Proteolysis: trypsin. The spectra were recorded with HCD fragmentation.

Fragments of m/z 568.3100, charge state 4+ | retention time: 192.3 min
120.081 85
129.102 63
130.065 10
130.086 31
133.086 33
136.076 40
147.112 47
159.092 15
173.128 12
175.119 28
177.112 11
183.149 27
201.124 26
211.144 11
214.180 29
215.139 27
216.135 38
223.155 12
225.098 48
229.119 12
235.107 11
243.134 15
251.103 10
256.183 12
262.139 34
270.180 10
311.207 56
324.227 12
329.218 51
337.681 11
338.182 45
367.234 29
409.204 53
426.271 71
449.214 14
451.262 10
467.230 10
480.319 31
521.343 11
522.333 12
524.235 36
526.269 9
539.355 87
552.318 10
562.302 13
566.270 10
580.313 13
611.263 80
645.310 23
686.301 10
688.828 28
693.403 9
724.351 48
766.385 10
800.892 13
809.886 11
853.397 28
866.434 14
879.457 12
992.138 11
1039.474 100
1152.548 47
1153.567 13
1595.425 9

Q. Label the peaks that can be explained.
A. y1 147.112, y2 262.139, y3 409.204, y4 524.235, y5 611.263, y6 724.351, y7 853.397, y8 1039.474, y9 1152.548, y10^2 645.310, y11^2 688.828, y13^2 809.886, y14^2 866.434, b2 216.135, b3 329.218, b4 426.271, b5 539.355, b5^2 270.180, y1-H2O 129.102, y1-NH3 130.086, y13-H2O^2 800.892, b3-H2O 311.207, b5-H2O 521.343, b5-NH3 522.333, int. LS-CO 173.128, int. LP-CO 183.149, int. LS 201.124, int. LP 211.144, int. LE-CO 215.139, int. SH 225.098, int. LE 243.134, int. LPI 324.227, int. LSH 338.182, int. HIWE 566.270, imm(F) 120.081, imm(W) 159.092

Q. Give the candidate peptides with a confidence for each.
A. SKLPILELSHIWELSDFDK
Confidence: 90%